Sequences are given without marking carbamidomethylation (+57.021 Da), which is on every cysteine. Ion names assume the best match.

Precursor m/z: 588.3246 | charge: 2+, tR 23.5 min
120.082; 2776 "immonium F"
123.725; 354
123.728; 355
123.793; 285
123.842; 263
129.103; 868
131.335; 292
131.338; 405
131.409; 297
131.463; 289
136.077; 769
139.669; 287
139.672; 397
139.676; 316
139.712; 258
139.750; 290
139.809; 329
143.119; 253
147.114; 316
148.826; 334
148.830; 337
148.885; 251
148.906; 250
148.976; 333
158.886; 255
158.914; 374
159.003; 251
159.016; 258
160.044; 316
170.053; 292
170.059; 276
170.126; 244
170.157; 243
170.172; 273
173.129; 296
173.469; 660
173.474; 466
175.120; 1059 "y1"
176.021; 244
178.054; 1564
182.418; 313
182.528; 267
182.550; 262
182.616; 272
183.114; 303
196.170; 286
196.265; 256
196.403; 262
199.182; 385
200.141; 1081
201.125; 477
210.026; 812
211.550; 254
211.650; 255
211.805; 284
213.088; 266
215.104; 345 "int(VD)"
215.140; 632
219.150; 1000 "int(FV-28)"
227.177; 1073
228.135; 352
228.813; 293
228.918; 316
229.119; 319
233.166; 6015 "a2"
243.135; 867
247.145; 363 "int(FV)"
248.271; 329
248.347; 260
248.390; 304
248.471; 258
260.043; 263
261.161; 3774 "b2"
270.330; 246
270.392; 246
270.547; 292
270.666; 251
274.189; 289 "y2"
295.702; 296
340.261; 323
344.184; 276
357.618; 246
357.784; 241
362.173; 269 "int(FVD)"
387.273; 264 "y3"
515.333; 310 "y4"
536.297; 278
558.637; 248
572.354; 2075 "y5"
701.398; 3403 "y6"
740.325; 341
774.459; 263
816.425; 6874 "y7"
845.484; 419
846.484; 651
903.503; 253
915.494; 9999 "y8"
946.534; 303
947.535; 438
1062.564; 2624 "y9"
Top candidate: IFVDEGQLVR
Certainty: very strong
Not ruled out: none in contention
Mods: none
Theoretical neutral mass: 1174.6346 Da
Mass error: +0.0 ppm
Share of listed intensity explained: 57%
Observed mass: 1174.635 Da

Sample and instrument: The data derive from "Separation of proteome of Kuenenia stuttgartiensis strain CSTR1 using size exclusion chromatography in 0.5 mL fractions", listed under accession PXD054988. The sample material stems from Candidatus Kuenenia stuttgartensis. Digested with trypsin. Acquisition details: instrument Orbitrap Fusion, fragmentation HCD.